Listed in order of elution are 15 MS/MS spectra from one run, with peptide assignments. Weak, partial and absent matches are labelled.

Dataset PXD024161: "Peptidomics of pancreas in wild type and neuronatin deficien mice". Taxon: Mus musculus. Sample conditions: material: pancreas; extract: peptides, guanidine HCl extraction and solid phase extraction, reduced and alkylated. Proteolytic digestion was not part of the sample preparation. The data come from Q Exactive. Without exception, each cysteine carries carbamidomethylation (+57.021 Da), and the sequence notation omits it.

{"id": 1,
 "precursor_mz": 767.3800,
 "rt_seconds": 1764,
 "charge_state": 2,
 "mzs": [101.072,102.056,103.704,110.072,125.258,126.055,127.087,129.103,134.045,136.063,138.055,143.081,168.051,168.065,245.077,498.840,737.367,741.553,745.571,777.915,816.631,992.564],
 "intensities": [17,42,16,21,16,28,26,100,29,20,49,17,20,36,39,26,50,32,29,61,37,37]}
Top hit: unassigned

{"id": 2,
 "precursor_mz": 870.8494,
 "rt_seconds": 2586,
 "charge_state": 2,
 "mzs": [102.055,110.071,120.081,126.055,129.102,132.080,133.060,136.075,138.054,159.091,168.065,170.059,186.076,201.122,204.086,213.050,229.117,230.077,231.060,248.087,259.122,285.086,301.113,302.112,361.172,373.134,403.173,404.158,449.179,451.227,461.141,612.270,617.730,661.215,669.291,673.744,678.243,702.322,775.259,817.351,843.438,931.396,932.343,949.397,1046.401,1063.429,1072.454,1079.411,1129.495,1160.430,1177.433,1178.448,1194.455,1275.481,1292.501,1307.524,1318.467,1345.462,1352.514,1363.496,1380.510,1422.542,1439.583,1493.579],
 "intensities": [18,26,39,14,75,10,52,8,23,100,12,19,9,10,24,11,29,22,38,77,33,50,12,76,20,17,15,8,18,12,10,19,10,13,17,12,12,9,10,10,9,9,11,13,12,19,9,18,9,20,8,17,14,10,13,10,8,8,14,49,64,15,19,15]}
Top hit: WDFNDNKCNGEIDN (confidence 99%)
Mods: only the fixed ones
Residues whose order the peaks leave open: W1-D2, K7-N9, G10-E11
Annotation: 133.060 y1 +N; 248.087 y2 +D; 361.172 y3 +I; 949.397 y8; 1063.429 y9 +N; 1178.448 y10 +D; 1292.501 y11 +N; 1439.583 y12 +F; 302.112 b2 +WD; 449.179 b3 +F; 678.243 b5 +ND; 1194.455 b9; 1380.510 b11 +GE; 1493.579 b12 +I; 230.077 y2-H2O; 231.060 y2-NH3; 931.396 y8-H2O; 1046.401 y9-NH3; 1275.481 y11-NH3; 1422.542 y12-NH3; 661.215 b5-NH3; 775.259 b6-NH3; 1177.433 b9-NH3; 617.730 b10-NH3++; 1363.496 b11-NH3; 201.122 internal ID-CO; 229.117 internal ID; 301.113 internal NGE; 403.173 internal NKC; 461.141 internal CNGE; 102.055 Imm-E; 120.081 Imm-F; 159.091 Imm-W

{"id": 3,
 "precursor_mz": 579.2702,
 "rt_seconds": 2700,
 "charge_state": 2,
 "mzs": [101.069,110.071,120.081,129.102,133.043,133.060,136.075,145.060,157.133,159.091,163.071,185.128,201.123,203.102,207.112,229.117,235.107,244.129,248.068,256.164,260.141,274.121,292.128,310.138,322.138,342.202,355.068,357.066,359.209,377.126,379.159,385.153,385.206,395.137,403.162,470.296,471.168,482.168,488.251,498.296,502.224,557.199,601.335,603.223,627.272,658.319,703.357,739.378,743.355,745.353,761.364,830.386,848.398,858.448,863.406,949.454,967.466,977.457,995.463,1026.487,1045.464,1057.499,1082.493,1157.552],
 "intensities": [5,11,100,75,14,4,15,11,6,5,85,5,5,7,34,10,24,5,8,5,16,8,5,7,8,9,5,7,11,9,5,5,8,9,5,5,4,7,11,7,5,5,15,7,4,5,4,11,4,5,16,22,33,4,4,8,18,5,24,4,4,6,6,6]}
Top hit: MKVELCSFSG (confidence 99%)
Mods: only the fixed ones
Residues whose order the peaks leave open: none
Annotation: 163.071 y2 +SG; 310.138 y3 +F; 557.199 y5 +CS; 1026.487 y9; 260.141 b2 +MK; 359.209 b3 +V; 488.251 b4 +E; 601.335 b5 +L; 761.364 b6 +C; 848.398 b7 +S; 995.463 b8 +F; 1082.493 b9 +S; 145.060 y2-H2O; 292.128 y3-H2O; 379.159 y4-H2O; 743.355 b6-H2O; 830.386 b7-H2O; 977.457 b8-H2O; 967.466 a8; 201.123 internal VE-CO; 207.112 internal SF-CO; 229.117 internal VE; 235.107 internal SF; 248.068 internal CS; 274.121 internal LC; 322.138 internal SFS; 342.202 internal VEL; 377.126 internal CSF-H2O; 385.153 internal ELC-H2O; 395.137 internal CSF; 403.162 internal ELC; 470.296 internal KVEL; 482.168 internal CSFS; 120.081 Imm-F; 133.043 Imm-C(cam)

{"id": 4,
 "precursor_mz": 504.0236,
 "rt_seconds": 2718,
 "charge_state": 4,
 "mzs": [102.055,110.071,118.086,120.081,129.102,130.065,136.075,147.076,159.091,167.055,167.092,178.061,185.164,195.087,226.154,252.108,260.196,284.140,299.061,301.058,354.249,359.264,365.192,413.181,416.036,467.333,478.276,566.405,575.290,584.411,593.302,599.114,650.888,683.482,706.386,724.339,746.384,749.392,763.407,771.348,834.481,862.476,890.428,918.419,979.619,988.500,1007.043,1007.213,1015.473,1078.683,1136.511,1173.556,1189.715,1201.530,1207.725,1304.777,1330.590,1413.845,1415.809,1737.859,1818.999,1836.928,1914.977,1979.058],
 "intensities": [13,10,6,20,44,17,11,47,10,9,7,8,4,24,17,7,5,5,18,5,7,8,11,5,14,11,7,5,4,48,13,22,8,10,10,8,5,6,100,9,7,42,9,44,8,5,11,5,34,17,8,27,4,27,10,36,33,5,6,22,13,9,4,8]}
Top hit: GHFGRSEFPWEVPKKLV (confidence 99%)
Mods: none
Residues whose order the peaks leave open: G1-H2, F3-E7, W10-E11, P13-K14, K15-L16
Annotation: 118.086 y1 +V; 359.264 y3 +KL; 584.411 y5 +PK; 683.482 y6 +V; 1818.999 y15; 195.087 b2 +GH; 771.348 b7; 918.419 b8 +F; 1015.473 b9 +P; 1330.590 b11 +WE; 167.092 a2; 890.428 a8; 1007.043 p++; 354.249 internal PKK; 413.181 internal PWE; 467.333 internal PKKL; 102.055 Imm-E; 110.071 Imm-H; 120.081 Imm-F; 159.091 Imm-W

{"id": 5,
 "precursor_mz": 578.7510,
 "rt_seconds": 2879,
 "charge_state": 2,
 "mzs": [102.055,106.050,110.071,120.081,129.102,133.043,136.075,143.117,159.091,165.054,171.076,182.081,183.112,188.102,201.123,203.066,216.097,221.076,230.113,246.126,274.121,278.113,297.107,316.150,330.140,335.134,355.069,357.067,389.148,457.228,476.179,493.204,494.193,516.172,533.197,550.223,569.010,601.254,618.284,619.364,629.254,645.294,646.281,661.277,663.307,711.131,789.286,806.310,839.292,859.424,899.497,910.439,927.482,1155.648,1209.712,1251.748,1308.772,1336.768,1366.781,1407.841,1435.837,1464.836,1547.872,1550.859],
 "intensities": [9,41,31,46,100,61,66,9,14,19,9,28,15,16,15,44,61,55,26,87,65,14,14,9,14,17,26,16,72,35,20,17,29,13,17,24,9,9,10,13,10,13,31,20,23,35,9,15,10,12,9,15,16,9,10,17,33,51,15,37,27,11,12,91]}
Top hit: NTNYGICLDS (confidence 99%)
Mods: only the fixed ones
Residues whose order the peaks leave open: N1-T2, C7-L8
Annotation: 106.050 y1 +S; 221.076 y2 +D; 494.193 y4 +CL; 216.097 b2 +NT; 330.140 b3 +N; 493.204 b4 +Y; 550.223 b5 +G; 663.307 b6 +I; 203.066 y2-H2O; 316.150 y3-H2O; 476.179 b4-NH3; 533.197 b5-NH3; 645.294 b6-H2O; 646.281 b6-NH3; 806.310 b7-NH3; 188.102 a2; 335.134 internal NYG; 389.148 internal CLD; 133.043 Imm-C(cam); 136.075 Imm-Y

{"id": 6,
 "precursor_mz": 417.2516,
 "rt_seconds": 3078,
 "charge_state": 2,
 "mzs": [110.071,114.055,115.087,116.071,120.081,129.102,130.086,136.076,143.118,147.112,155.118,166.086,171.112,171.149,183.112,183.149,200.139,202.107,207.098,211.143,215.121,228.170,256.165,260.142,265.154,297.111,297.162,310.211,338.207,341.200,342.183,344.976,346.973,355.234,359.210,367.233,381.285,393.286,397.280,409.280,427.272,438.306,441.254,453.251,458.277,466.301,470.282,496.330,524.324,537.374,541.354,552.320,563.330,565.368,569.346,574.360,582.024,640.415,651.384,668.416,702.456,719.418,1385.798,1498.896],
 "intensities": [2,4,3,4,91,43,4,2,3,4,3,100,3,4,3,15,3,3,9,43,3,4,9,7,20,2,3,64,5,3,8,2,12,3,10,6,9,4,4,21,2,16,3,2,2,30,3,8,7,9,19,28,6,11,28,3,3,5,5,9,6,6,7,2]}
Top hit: MKPLVVF (confidence 80%); alternatively something unlisted (confidence 20%)
Annotation: 166.086 y1 +F; 265.154 y2 +V; 574.360 y5 +PLV; 702.456 y6 +K; 260.142 b2 +MK; 470.282 b4 +PL; 569.346 b5 +V; 668.416 b6 +V; 453.251 b4-NH3; 552.320 b5-NH3; 651.384 b6-NH3; 541.354 a5; 310.211 internal PLV; 409.280 internal PLVV; 438.306 internal KPLV; 120.081 Imm-F

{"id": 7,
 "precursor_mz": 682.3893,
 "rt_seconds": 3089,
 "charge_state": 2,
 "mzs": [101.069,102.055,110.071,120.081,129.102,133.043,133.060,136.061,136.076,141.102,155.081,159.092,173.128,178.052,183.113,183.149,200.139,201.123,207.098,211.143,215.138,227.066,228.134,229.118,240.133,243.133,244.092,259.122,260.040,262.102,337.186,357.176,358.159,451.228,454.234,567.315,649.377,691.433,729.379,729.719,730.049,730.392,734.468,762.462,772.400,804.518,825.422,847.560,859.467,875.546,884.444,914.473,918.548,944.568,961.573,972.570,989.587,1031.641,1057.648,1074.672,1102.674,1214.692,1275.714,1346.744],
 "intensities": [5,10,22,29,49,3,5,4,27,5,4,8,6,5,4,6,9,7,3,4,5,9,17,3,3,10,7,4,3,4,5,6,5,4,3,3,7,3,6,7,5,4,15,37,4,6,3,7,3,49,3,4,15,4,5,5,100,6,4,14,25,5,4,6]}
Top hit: APGPRGLIINLED-(-0.98) (confidence 98%)
Mods: amidation on the C-terminus
Residues whose order the peaks leave open: A1-L7
Annotation: 133.060 y1 +D-(-0.98); 262.102 y2 +E; 649.377 b7; 762.462 b8 +I; 875.546 b9 +I; 989.587 b10 +N; 1102.674 b11 +L; 244.092 y2-H2O; 357.176 y3-H2O; 1275.714 y12-NH3; 972.570 b10-NH3; 1214.692 b12-NH3; 141.102 a2; 734.468 a8; 1074.672 a11; 102.055 Imm-E

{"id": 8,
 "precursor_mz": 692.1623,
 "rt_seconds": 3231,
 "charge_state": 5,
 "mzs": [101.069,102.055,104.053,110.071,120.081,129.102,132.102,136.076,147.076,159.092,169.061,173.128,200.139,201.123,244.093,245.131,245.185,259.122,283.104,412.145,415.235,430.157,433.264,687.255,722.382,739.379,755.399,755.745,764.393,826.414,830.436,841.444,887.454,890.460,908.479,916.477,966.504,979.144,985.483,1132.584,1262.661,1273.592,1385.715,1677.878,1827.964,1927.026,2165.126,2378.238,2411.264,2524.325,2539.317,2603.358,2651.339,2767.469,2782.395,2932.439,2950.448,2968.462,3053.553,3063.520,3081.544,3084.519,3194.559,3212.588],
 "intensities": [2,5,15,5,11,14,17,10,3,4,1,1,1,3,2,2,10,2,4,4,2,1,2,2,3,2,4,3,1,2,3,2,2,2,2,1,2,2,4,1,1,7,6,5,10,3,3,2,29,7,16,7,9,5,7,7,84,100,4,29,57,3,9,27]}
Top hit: unknown

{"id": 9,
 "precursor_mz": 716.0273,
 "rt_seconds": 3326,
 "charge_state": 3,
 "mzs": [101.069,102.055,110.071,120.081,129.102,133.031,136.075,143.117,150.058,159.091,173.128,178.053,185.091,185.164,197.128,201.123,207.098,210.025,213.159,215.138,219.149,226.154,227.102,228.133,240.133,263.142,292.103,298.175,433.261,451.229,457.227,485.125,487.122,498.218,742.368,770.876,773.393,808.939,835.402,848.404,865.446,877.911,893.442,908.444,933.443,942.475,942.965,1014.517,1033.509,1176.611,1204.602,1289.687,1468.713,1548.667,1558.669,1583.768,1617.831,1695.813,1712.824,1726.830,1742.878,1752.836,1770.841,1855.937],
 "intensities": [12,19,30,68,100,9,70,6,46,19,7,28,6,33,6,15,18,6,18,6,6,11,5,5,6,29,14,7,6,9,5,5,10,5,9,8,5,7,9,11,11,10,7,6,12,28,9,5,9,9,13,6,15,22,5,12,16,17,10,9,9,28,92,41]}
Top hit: VIENKYMRATFDSGTGLLM (confidence 90%)
Mods: none
Residues whose order the peaks leave open: V1-I2, E3-D12, S13-G16
Annotation: 150.058 y1 +M; 263.142 y2 +L; 213.159 b2 +VI; 1468.713 b12; 1770.841 b16; 942.475 b17++ +L; 1695.813 b15-H2O; 848.404 b15-H2O++; 1752.836 b16-H2O; 185.164 a2; 102.055 Imm-E; 120.081 Imm-F; 136.075 Imm-Y

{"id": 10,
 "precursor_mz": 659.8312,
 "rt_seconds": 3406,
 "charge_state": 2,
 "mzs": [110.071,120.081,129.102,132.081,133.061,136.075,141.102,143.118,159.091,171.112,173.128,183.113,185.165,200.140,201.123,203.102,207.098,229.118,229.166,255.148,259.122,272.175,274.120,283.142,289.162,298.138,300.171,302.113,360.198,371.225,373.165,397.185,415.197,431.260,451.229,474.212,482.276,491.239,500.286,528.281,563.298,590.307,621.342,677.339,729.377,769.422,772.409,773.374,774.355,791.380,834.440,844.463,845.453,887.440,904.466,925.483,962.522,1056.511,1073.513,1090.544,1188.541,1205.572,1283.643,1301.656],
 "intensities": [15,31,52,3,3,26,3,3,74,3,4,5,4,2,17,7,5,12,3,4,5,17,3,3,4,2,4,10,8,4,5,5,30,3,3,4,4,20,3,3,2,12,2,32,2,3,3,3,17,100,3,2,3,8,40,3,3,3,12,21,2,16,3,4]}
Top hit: IDWINSVMARN (confidence 99%)
Mods: none
Residues whose order the peaks leave open: none
Annotation: 133.061 y1 +N; 289.162 y2 +R; 360.198 y3 +A; 491.239 y4 +M; 590.307 y5 +V; 677.339 y6 +S; 791.380 y7 +N; 904.466 y8 +I; 1090.544 y9 +W; 1205.572 y10 +D; 229.118 b2 +ID; 415.197 b3 +W; 528.281 b4 +I; 474.212 y4-NH3; 773.374 y7-H2O; 774.355 y7-NH3; 887.440 y8-NH3; 1073.513 y9-NH3; 1188.541 y10-NH3; 397.185 b3-H2O; 201.123 a2; 500.286 a4; 272.175 internal WI-CO; 274.120 internal DW-CO; 300.171 internal WI; 302.113 internal DW; 159.091 Imm-W

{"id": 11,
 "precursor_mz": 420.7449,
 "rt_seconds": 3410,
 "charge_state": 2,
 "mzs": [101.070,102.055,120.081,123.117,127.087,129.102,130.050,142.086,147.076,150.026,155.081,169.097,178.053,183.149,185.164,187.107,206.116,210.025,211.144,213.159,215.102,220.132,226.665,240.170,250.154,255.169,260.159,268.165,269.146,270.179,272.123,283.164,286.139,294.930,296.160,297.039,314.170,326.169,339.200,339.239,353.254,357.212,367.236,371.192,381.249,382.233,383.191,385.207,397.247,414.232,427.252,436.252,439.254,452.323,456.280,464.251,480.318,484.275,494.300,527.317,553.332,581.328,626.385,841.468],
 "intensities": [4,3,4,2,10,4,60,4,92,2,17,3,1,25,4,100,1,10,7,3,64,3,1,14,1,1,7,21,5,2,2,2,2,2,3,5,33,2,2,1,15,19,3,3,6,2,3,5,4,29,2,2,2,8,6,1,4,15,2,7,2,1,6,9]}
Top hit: DVVLGPIQ (confidence 95%)
Mods: none
Residues whose order the peaks leave open: D1-V2
Annotation: 147.076 y1 +Q; 260.159 y2 +I; 357.212 y3 +P; 414.232 y4 +G; 527.317 y5 +L; 626.385 y6 +V; 215.102 b2 +DV; 314.170 b3 +V; 427.252 b4 +L; 484.275 b5 +G; 581.328 b6 +P; 130.050 y1-NH3; 339.200 y3-H2O; 296.160 b3-H2O; 187.107 a2; 456.280 a5; 553.332 a6; 127.087 internal GP-CO; 155.081 internal GP; 183.149 internal PI-CO; 185.164 internal VL-CO; 211.144 internal PI; 213.159 internal VL; 268.165 internal LGP; 270.179 internal VLG; 367.236 internal VLGP; 381.249 internal LGPI; 101.070 Imm-Q

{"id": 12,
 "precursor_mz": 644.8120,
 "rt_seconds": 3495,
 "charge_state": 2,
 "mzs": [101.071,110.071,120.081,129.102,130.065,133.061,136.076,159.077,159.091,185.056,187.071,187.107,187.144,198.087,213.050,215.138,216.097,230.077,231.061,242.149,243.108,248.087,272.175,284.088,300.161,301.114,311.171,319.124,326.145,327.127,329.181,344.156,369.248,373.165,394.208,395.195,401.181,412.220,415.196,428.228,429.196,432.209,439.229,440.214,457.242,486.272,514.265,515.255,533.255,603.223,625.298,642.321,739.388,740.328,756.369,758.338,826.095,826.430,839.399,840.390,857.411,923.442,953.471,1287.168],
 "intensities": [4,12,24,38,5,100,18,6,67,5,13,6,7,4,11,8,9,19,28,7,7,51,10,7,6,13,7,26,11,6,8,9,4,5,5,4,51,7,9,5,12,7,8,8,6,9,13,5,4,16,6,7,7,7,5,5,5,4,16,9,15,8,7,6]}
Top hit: VDWIQNTIADN (confidence 99%)
Mods: none
Residues whose order the peaks leave open: V1-W3
Annotation: 133.061 y1 +N; 248.087 y2 +D; 319.124 y3 +A; 432.209 y4 +I; 533.255 y5 +T; 401.181 b3 +VDW; 514.265 b4 +I; 642.321 b5 +Q; 756.369 b6 +N; 857.411 b7 +T; 230.077 y2-H2O; 231.061 y2-NH3; 301.114 y3-H2O; 625.298 b5-NH3; 839.399 b7-H2O; 840.390 b7-NH3; 953.471 b8-NH3; 187.107 a2; 486.272 a4; 159.077 internal AD-CO; 187.071 internal AD; 187.144 internal TI-CO; 198.087 internal NT-H2O; 215.138 internal TI; 216.097 internal NT; 242.149 internal IQ; 243.108 internal QN; 311.171 internal NTI-H2O; 326.145 internal QNT-H2O; 329.181 internal NTI; 344.156 internal QNT; 415.196 internal DWI; 428.228 internal WIQ; 457.242 internal IQNT; 101.071 Imm-Q; 159.091 Imm-W

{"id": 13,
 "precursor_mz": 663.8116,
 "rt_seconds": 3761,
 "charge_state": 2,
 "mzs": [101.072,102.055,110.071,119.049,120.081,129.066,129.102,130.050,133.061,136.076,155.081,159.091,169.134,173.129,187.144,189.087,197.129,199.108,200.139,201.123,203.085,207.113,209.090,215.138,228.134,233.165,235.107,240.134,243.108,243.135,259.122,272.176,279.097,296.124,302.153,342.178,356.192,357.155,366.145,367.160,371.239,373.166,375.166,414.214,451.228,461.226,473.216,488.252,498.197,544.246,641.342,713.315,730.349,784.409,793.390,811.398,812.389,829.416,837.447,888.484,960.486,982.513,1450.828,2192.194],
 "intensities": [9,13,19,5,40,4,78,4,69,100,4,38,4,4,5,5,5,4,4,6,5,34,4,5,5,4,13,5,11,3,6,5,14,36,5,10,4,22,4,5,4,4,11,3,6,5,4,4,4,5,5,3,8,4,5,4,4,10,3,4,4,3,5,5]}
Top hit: STWINQVMAYN (confidence 99%)
Mods: none
Residues whose order the peaks leave open: S1-T2, N5-Q6
Annotation: 133.061 y1 +N; 296.124 y2 +Y; 367.160 y3 +A; 498.197 y4 +M; 189.087 b2 +ST; 375.166 b3 +W; 488.252 b4 +I; 730.349 b6 +NQ; 829.416 b7 +V; 279.097 y2-NH3; 357.155 b3-H2O; 713.315 b6-NH3; 811.398 b7-H2O; 812.389 b7-NH3; 200.139 internal IN-CO; 203.085 internal MA; 207.113 internal AY-CO; 228.134 internal IN; 235.107 internal AY; 243.108 internal NQ; 302.153 internal VMA; 342.178 internal NQV; 356.192 internal INQ; 366.145 internal MAY; 414.214 internal WIN; 473.216 internal NQVM; 101.072 Imm-Q; 136.076 Imm-Y; 159.091 Imm-W

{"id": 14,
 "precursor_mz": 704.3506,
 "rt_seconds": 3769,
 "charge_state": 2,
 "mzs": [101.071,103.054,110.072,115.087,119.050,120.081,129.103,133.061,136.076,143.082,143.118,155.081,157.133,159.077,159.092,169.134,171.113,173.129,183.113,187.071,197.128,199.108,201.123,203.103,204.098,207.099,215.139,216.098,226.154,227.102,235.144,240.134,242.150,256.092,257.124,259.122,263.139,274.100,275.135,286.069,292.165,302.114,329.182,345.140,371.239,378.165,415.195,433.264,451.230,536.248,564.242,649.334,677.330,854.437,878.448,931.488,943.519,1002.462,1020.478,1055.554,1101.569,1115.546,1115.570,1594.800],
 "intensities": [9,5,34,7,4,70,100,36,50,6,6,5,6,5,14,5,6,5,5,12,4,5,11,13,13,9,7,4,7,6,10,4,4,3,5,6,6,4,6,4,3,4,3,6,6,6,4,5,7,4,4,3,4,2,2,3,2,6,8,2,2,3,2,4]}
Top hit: YVDWIQNTIAAN (confidence 99%)
Mods: none
Residues whose order the peaks leave open: Y1-V2, Q6-T8
Annotation: 133.061 y1 +N; 204.098 y2 +A; 275.135 y3 +A; 263.139 b2 +YV; 378.165 b3 +D; 564.242 b4 +W; 677.330 b5 +I; 1020.478 b8 +QNT; 187.071 y2-NH3; 257.124 y3-H2O; 1002.462 b8-H2O; 1115.546 b9-H2O; 235.144 a2; 536.248 a4; 649.334 a5; 329.182 internal NTI; 415.195 internal DWI; 101.071 Imm-Q; 136.076 Imm-Y; 159.092 Imm-W

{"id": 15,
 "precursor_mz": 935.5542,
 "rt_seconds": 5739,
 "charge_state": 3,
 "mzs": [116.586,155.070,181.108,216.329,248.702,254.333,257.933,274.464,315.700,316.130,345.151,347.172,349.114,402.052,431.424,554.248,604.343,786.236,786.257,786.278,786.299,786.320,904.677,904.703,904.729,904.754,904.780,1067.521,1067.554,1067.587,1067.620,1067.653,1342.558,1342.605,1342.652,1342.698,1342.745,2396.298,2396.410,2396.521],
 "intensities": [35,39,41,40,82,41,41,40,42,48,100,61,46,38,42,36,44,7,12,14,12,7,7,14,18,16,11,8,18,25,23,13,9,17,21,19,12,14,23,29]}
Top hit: no peptide assigned